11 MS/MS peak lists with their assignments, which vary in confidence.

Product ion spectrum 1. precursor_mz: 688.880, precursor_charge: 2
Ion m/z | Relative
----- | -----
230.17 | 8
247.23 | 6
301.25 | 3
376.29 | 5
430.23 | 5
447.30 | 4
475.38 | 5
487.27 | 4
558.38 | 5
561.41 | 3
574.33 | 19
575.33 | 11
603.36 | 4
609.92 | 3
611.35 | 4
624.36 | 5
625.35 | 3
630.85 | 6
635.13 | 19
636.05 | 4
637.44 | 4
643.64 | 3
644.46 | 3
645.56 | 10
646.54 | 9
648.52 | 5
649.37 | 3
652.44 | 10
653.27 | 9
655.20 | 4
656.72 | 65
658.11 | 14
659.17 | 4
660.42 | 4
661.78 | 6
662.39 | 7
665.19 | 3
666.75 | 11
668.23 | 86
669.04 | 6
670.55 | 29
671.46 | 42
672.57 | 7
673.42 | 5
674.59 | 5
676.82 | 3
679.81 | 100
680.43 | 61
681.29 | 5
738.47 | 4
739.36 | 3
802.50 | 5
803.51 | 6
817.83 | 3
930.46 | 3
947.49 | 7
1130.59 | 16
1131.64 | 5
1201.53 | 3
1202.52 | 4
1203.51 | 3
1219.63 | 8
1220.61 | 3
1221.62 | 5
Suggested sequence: not identified

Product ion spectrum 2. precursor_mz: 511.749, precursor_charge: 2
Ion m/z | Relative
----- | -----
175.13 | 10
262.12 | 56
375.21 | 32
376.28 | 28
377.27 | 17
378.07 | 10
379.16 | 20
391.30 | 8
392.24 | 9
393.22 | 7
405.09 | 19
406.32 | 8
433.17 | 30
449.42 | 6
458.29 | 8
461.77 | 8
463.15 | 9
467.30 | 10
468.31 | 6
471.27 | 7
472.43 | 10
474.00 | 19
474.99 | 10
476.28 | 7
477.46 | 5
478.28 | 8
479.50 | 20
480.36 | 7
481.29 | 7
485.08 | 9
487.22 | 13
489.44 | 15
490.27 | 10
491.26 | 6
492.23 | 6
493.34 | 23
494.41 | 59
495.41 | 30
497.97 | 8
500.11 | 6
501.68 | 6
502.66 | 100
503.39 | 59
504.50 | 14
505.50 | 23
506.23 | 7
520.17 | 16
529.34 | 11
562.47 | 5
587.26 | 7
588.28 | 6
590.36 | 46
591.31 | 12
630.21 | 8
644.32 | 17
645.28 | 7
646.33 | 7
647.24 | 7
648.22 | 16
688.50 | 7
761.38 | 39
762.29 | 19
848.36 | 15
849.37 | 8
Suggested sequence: unknown

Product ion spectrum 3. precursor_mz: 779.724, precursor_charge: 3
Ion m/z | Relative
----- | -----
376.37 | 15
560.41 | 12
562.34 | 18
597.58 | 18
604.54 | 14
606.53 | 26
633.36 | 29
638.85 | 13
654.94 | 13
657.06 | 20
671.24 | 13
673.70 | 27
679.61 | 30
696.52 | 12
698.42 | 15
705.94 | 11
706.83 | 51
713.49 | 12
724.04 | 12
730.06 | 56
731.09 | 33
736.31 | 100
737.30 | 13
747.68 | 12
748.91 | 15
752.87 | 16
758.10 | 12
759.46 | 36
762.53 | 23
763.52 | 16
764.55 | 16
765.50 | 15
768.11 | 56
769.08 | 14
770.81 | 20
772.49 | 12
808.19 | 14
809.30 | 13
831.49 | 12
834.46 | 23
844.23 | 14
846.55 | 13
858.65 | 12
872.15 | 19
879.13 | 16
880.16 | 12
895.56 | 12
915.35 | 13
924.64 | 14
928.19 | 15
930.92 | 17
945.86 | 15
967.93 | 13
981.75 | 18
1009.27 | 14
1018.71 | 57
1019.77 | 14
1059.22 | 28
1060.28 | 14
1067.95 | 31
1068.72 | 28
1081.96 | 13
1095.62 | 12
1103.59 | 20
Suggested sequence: no confident match

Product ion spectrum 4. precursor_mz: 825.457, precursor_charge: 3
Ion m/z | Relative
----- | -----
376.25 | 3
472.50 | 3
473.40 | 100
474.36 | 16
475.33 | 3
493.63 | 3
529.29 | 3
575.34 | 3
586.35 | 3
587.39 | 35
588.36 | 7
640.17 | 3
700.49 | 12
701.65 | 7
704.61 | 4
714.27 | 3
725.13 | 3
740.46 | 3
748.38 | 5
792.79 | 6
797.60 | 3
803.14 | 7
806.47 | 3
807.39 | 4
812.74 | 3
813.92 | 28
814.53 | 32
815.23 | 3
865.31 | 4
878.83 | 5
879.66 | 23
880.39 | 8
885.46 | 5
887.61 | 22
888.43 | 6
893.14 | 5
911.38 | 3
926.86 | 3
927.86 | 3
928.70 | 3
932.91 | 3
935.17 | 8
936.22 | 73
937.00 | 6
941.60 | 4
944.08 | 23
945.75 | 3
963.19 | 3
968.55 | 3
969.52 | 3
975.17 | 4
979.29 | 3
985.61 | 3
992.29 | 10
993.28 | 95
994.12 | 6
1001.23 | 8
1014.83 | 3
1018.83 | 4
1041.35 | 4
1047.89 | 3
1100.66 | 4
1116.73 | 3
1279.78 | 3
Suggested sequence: not identified

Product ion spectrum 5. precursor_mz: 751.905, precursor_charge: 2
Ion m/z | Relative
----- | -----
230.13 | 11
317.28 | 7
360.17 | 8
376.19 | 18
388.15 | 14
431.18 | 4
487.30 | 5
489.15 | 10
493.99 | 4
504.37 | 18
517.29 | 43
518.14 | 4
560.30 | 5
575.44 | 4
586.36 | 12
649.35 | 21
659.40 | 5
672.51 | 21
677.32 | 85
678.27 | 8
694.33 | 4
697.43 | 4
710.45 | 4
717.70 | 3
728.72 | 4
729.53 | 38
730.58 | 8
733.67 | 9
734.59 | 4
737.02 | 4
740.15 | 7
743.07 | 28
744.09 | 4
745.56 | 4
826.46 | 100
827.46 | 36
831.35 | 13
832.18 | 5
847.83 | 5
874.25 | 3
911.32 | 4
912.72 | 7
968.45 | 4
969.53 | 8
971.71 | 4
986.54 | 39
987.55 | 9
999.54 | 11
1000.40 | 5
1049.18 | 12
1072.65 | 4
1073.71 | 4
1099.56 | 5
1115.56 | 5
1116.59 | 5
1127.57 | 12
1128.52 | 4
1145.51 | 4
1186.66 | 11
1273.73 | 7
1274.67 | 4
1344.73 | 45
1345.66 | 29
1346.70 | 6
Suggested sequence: not identified

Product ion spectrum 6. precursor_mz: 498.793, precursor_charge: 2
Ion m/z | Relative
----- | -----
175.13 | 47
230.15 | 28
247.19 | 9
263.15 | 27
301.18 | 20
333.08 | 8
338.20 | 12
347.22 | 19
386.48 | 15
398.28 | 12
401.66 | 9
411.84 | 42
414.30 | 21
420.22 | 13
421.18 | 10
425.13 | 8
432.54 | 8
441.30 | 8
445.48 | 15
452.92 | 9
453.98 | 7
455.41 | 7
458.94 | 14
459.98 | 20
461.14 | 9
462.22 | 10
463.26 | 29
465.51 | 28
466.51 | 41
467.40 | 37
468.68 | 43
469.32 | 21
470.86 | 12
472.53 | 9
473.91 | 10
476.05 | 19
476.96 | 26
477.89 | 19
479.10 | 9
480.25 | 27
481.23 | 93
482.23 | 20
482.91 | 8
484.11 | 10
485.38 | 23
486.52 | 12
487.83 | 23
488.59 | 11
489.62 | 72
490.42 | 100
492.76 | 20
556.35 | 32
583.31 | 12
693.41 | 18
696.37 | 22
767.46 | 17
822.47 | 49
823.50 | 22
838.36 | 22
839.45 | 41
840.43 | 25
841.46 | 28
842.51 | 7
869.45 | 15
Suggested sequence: [TMT6plex]-AIAAHER
Confidence: 60%
Assigned peaks: 175.13 [y1], 301.18 [b1], 411.84 [b6++], 414.30 [b2], 441.30 [y3], 485.38 [b3], 489.62 [precursor-H2O++], 556.35 [b4], 583.31 [y5], 693.41 [b5], 696.37 [y6], 822.47 [b6], 823.50 [b6 iso1]

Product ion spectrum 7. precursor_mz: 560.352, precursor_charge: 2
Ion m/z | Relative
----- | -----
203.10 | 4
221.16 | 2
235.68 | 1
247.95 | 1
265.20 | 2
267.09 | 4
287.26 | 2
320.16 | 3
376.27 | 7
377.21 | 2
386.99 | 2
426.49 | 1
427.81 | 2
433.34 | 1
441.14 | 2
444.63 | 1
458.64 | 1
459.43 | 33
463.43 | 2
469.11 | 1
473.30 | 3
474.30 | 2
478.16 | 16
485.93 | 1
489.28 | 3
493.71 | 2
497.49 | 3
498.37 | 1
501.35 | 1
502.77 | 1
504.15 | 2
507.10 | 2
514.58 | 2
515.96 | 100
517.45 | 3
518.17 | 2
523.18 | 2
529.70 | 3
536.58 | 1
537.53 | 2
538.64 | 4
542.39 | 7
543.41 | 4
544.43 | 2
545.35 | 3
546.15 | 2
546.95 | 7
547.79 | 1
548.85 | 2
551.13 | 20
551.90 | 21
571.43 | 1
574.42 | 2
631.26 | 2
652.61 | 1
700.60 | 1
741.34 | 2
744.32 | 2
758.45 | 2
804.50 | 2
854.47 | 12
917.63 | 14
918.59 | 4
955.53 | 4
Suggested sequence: no peptide assigned

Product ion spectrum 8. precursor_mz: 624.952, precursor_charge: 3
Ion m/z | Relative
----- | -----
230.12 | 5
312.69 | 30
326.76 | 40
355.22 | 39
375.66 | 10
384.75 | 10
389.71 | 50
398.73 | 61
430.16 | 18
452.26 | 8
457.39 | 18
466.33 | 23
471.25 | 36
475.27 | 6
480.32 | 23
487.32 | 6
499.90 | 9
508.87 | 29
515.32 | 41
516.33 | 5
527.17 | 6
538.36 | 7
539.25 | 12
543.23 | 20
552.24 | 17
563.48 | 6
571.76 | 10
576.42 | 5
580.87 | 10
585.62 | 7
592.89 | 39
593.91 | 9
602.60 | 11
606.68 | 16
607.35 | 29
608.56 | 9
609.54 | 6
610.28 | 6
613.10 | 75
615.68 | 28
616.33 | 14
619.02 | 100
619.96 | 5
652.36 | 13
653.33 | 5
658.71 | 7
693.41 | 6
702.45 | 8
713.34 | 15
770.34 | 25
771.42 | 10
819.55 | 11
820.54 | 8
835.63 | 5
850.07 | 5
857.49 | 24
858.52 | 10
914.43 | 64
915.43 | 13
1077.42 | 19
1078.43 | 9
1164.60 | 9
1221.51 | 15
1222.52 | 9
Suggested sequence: not identified

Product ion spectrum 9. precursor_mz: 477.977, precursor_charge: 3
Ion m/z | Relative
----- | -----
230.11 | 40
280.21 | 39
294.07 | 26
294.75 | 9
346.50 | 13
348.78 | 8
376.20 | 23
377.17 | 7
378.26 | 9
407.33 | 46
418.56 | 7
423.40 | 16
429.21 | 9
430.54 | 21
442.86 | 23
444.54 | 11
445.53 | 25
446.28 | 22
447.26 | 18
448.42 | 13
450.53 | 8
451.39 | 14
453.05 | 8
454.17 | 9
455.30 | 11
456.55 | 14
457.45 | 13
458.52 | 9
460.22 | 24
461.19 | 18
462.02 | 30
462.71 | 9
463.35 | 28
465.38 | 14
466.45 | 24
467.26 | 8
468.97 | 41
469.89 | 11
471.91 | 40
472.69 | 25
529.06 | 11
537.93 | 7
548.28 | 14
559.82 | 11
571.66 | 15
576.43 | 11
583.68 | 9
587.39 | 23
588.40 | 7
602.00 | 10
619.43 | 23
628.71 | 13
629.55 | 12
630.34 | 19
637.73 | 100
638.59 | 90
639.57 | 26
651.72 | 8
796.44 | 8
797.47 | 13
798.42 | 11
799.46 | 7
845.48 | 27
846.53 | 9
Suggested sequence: [TMT6plex]-K[TMT6plex]PEATAK[TMT6plex]
Confidence: 70%
Assigned peaks: 376.20 [y1], 377.17 [y1 iso1], 407.33 [b3++], 423.40 [y6++], 442.86 [b4++], 447.26 [y2], 471.91 [precursor-H2O+++], 529.06 [b6++], 548.28 [y3], 587.39 [b1], 588.40 [b1 iso1], 619.43 [y4], 796.44 [b3-NH3], 845.48 [y6], 846.53 [y6 iso1]

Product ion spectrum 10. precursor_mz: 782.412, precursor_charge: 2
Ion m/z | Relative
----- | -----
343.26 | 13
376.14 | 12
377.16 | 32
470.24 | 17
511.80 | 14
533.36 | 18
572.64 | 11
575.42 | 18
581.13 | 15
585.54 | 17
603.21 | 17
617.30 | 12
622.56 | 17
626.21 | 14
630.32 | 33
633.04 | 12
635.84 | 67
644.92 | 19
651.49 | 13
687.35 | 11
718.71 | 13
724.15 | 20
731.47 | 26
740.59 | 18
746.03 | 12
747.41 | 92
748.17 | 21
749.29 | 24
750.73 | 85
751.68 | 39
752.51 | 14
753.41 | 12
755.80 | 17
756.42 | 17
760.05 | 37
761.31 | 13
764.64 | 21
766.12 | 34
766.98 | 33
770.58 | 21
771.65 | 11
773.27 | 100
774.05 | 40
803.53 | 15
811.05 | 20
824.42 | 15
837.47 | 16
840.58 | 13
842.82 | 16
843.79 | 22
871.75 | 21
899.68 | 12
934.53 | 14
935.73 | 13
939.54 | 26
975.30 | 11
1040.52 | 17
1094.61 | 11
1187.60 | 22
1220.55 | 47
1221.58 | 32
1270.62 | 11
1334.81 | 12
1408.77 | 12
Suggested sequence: none found

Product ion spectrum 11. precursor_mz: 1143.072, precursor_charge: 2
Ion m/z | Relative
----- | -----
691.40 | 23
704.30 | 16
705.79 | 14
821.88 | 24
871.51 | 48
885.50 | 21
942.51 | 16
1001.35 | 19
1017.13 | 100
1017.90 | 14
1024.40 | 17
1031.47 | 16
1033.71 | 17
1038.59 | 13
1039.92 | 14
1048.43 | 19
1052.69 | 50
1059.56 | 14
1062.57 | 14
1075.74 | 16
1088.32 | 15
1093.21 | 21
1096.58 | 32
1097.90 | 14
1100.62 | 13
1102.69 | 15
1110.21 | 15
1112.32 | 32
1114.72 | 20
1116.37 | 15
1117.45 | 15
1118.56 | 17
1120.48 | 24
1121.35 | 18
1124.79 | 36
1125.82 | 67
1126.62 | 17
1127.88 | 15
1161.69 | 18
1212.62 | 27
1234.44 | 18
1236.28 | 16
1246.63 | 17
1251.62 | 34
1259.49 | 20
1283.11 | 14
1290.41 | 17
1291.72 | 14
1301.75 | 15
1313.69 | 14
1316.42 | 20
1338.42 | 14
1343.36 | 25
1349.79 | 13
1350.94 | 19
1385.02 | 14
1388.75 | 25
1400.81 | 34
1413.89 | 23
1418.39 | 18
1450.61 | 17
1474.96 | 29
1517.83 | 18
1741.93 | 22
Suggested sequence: unassigned

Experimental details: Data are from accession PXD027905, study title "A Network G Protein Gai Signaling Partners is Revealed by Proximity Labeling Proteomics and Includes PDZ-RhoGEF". Origin (species): Homo sapiens. The protein sample was treated with trypsin for digestion. Instrument: Orbitrap Fusion, CID. Fragments were measured at unit resolution, so match them within 0.5 m/z.